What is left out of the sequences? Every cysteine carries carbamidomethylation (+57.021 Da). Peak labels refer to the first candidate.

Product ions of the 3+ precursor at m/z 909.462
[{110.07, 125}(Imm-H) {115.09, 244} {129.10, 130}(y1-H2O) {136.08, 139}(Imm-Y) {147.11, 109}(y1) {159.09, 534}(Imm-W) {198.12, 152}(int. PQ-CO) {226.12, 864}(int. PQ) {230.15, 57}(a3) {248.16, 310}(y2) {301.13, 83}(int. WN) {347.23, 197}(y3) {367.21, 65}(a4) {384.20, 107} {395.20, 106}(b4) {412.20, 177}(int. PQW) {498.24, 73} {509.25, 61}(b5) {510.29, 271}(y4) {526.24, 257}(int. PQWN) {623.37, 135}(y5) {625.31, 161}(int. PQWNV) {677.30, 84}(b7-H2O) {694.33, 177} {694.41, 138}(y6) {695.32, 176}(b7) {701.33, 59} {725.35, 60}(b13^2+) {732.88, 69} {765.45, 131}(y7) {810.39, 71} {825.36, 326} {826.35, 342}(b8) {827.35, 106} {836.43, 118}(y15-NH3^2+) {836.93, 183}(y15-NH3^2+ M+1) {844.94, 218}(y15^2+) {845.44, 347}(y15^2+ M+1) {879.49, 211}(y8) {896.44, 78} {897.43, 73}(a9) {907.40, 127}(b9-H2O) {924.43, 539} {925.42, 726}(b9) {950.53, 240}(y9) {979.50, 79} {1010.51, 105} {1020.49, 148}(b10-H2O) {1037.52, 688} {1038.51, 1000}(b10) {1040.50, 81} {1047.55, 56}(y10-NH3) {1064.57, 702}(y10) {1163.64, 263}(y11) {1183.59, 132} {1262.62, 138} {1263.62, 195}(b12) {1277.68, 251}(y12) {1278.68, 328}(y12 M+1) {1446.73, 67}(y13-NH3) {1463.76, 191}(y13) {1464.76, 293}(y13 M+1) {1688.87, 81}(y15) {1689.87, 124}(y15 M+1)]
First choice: GSIHNN[Deamidated]AMVLPQWNVNANAALYVTK
Confidence: about even, 45%
Could also be: GSIHNNAMVLPQ[Deamidated]WNVNANAALYVTK [less likely, 20%]; GSIHNNAMVLPQWNVNANAALYVTK as its M+1 isotope [less likely, 10%]; GSIHNNAMVLPQWN[Deamidated]VNANAALYVTK [less likely, 5%]; none of these [less likely, 20%]
Measured neutral mass: 2725.364 Da

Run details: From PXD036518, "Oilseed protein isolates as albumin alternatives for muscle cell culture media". Experimental condition: organism: Brassica napus; material: rapeseed protein isolate; extract: alkaline extraction, acid precipitation, soluble at pH 7.2, ultrafiltration 3 kDa. Enzymatic digestion was performed using trypsin. MS instrument: Orbitrap Exploris 480 | fragmentation: HCD.